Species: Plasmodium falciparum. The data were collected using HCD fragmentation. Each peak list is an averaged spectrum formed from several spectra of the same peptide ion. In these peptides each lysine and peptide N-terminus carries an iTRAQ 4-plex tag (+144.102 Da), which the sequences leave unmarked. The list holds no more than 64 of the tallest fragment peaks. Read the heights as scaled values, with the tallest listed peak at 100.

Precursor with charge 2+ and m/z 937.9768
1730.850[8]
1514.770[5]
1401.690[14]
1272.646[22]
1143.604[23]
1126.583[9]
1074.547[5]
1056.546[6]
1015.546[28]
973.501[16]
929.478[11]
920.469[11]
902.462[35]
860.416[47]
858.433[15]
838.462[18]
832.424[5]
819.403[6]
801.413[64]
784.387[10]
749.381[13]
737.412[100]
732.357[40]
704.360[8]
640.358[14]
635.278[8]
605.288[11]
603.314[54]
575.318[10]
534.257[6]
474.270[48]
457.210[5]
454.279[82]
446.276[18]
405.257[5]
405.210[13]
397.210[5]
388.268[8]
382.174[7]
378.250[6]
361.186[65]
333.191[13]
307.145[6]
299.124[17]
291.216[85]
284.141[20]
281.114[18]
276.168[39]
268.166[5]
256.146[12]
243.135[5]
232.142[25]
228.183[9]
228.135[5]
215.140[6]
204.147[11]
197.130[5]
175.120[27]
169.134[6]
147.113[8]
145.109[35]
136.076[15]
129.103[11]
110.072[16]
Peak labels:
175.120	y1+ +R
276.168	y2+ +T
405.210	y3+ +E
534.257	y4+ +E
605.288	y5+ +A
704.360	y6+ +V
801.413	y7+ +P
902.462	y8+ +T
1015.546	y9+ +L
1143.604	y10+ +Q
1272.646	y11+ +E
1401.690	y12+ +E
1514.770	y13+ +L
232.142	b1+ +S
361.186	b2+ +E
474.270	b3+ +L
603.314	b4+ +E
732.357	b5+ +E
860.416	b6+ +Q
973.501	b7+ +L
1074.547	b8+ +T
784.387	y7-NH3+
1126.583	y10-NH3+
749.381	y13-NH3++
1056.546	b8-H2O+
204.147	a1+
333.191	a2+
446.276	a3+
575.318	a4+
832.424	a6+
169.134	internal-PV-CO
197.130	internal-PV
215.140	internal-LT
243.135	internal-EL
268.166	internal-PVA
397.210	internal-PVAE
145.109	cleaved tag
Ranking: {"SELEEQLTPVAEETR": "99%"}
Theoretical neutral mass: 1873.9391 Da
Share of listed intensity explained: 59%
Cleavages seen: 14 of 14
Order not fixed by the main ion series: none